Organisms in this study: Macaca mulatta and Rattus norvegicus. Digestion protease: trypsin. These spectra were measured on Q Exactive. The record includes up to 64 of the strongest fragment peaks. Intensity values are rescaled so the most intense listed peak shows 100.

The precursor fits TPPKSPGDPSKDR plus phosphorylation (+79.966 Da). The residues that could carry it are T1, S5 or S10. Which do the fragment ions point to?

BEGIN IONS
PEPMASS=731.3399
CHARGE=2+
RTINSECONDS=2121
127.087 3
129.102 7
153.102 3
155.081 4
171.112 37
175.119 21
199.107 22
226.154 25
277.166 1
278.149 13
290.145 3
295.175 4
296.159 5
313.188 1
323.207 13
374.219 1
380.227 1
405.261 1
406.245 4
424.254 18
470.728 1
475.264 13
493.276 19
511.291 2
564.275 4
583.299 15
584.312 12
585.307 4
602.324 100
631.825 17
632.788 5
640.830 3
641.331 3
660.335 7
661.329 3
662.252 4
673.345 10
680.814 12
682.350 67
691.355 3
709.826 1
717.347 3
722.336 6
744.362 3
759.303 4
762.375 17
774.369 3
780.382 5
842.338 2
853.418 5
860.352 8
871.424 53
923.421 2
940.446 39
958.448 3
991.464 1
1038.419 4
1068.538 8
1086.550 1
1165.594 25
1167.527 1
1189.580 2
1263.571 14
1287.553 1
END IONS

Modification at S5 explains b2 at 199.107, b4 at 424.254 and y11 at 1263.571; modification at T1 does not. The observation of y5 at 602.324, b8 at 860.352 and y8 at 871.424 is consistent with S5 and inconsistent with S10. The site is S5, and the peptide is written TPPKS[+79.9663]PGDPSKDR.

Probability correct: 0.99
Assigned peaks: internal PG-CO 127.087 | internal PG 155.081 | a2 171.112 | y1 175.119 | b2 199.107 | internal PK 226.154 | b3-H2O 278.149 | y2 290.145 | internal PSK-H2O 295.175 | b3 296.159 | internal PSK 313.188 | internal PPK 323.207 | b4-H2O 406.245 | b4 424.254 | y9-H3PO4²⁺ 470.728 | b5-H3PO4 493.276 | y11-H3PO4²⁺ 583.299 | y5-H2O 584.312 | y5 602.324 | y12-H3PO4²⁺ 631.825 | internal PKS[+79.9663]PGD 662.252 | y12²⁺ 680.814 | precursor-H3PO4²⁺ 682.350 | y6 717.347 | precursor-H2O²⁺ 722.336 | b8-H3PO4 762.375 | y7 774.369 | b8-H2O 842.338 | y8-H2O 853.418 | b8 860.352 | y8 871.424 | y9-H3PO4 940.446 | y9 1038.419 | y10-H3PO4 1068.538 | y11-H3PO4 1165.594 | b12-H3PO4 1189.580 | y11 1263.571 | b12 1287.553